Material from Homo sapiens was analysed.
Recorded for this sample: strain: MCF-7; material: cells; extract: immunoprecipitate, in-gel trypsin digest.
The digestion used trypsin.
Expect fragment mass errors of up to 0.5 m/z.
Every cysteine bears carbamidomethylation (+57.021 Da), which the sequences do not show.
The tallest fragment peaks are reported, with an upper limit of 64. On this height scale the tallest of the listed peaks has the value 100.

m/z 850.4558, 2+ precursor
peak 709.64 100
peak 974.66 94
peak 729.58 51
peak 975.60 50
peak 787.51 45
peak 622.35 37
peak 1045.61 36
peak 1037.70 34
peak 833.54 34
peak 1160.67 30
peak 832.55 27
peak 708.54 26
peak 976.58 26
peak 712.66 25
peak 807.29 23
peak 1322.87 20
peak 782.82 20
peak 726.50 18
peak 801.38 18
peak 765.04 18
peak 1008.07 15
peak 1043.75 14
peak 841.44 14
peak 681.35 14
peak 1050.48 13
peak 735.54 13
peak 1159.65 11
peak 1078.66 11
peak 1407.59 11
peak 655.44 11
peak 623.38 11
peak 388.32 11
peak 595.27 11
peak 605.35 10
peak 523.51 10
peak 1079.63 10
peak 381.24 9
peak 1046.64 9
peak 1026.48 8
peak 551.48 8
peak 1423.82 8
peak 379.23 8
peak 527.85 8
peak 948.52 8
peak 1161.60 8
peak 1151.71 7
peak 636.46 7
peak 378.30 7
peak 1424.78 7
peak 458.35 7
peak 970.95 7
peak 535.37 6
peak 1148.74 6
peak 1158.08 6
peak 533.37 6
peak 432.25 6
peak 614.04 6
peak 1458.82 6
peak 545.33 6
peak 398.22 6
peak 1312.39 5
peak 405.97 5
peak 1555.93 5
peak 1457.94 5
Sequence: YITYNAPAAISFLQK
Confidence in the match: 0.99
Other contenders: none in contention
Modifications: none; Monoisotopic mass: 1698.8981 Da; Error: -0.6 ppm; Intensity explained: 41%; Backbone bonds with an ion: 9 of 14; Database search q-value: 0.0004
Peak annotations: 388.32 y3 +LQK; 535.37 y4 +F; 622.35 y5 +S; 735.54 y6 +I; 974.66 y9 +PAA; 1045.61 y10 +A; 1159.65 y11 +N; 1322.87 y12 +Y; 1423.82 y13 +T; 712.66 y13++; 378.30 b3 +YIT; 655.44 b5 +YN; 726.50 b6 +A; 1078.66 b10; 605.35 y5-NH3; 708.54 b6-H2O; 948.52 b9-NH3; 1148.74 b11-NH3; 523.51 y10++ or b4-H2O; 841.44 prec-H2O++; 623.38 y5 13C; 975.60 y9 13C; 1046.64 y10 13C; 1424.78 y13 13C